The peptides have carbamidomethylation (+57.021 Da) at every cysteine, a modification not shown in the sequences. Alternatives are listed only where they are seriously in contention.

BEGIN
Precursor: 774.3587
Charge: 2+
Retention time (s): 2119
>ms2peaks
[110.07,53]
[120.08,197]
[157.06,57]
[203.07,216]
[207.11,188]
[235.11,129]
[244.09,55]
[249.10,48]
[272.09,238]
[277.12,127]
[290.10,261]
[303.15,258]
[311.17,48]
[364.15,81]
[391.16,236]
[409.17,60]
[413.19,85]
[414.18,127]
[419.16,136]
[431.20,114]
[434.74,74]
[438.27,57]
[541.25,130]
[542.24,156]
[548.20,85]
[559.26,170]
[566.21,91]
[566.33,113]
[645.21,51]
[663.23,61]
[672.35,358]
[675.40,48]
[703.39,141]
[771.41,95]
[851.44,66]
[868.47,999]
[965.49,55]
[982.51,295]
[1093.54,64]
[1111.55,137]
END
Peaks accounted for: 868.47 -> y7, 672.35 -> y5, 982.51 -> y8, 290.10 -> b3, 303.15 -> y2, 272.09 -> b3-H2O, 391.16 -> int(FEN), 203.07 -> b2, 120.08 -> imm(F), 207.11 -> int(SF-CO), 559.26 -> y4, 542.24 -> y4-NH3, 703.39 -> int(PVLQQH), 1111.55 -> y9, 419.16 -> b4-H2O, 541.25 -> y4-H2O, 235.11 -> int(SF), 414.18 -> y3-NH3, 277.12 -> int(FE), 431.20 -> y3, 566.33 -> int(PVLQQ), 771.41 -> y6, 566.21 -> b5, 413.19 -> y3-H2O, 548.20 -> b5-H2O, 364.15 -> int(SFE), 434.74 -> y7++, 851.44 -> y7-NH3, 1093.54 -> y9-H2O, 663.23 -> b6-NH3, 438.27 -> int(PVLQ), 244.09 -> int(EN), 965.49 -> y8-NH3, 110.07 -> imm(H), 311.17 -> int(NPV)
Ranked matches: {"SDSFENPVLQQHF": "99%"}
Modifications: none | Molecular formula: C69H98N18O23 | Error: -1.5 ppm | Intensity explained: 96% | Bond coverage: 10 of 12 | Species: Homo sapiens | Precursor neutral mass: 1546.703 Da | Order not shown by the fragments: S1-D2, H12-F13

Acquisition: Species sampled: Homo sapiens. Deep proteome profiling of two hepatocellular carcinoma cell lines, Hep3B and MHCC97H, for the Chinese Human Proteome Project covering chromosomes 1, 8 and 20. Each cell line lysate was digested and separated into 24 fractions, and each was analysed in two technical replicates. Sample details: run type: fraction series; strain: Hep3B; material: cells; health: hepatocellular carcinoma; method: Q Exactive, data-dependent LC-MS/MS; fraction: fraction 2. These are HCD spectra.